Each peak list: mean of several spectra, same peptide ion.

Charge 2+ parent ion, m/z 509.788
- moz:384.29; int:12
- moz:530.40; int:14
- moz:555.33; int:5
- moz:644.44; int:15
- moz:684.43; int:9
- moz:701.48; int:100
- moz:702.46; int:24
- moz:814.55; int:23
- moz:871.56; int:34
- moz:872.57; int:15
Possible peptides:
- FGLGNKPASK - confident
Molecular formula: C46H75N13O13; Residues the ladder does not order: K6-S9
Assigned peaks: y(4)-H2O (384.29), y(5) (530.40), y(6) (644.44), y(7)-NH3 (684.43), y(7) (701.48), y(7) M+1 (702.46), y(8) (814.55), y(9) (871.56), b(9) (872.57)

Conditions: Biological source: Zea mays. The method of fragmentation was HCD. Low-resolution MS/MS; allow 0.5 m/z on fragment masses.